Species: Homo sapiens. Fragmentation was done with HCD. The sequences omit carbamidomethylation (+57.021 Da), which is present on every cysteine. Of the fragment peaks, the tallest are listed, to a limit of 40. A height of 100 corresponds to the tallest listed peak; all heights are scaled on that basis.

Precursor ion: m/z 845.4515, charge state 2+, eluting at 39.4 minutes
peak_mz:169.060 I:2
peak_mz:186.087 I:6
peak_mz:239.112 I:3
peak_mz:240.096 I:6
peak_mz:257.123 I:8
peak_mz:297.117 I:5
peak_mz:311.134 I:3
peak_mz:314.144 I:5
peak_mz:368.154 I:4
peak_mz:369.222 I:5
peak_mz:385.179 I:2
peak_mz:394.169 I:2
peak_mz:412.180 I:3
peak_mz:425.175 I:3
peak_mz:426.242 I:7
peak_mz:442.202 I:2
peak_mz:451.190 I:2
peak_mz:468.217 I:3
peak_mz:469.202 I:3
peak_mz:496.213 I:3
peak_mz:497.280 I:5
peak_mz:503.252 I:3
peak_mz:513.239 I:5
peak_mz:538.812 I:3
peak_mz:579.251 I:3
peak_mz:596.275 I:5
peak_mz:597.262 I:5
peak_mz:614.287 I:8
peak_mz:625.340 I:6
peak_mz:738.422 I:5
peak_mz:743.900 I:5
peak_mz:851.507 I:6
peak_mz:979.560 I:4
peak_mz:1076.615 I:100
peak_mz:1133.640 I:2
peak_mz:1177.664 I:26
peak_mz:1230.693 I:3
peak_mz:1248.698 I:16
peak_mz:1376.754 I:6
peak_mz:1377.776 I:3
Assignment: GQQQATPGALLQAGPPR, probability 99%
Modifications: none | Chemical formula: C72H120N24O23 | Theoretical neutral mass: 1688.8958 Da | Precursor mass error: -4.4 ppm | Matched intensity: 86% | Backbone bonds with an ion: 12 of 16 | From protein: U5 small nuclear ribonucleoprotein 40 kDa protein (SNRNP40, Q96DI7) | Residues: 35-51 | Taxon: Homo sapiens | Neutral mass: 1688.888 Da | Stretches of unproven order: G1-Q2, G8-A9, P15-R17
Assigned peaks:
b2-NH3 169.060
b2 186.087
int QQ 257.123
b3-NH3 297.117
b3 314.144
y3 369.222
int QQQ 385.179
b4-NH3 425.175
y4 426.242
b4 442.202
b5-NH3 496.213
y5 497.280
b5 513.239
y11 2+ 538.812
b6-H2O 596.275
b6-NH3 597.262
b6 614.287
y6 625.340
y7 738.422
y15-H2O 2+ 743.900
y8 851.507
y10 979.560
y11 1076.615
y12 1177.664
y13-H2O 1230.693
y13 1248.698
y14 1376.754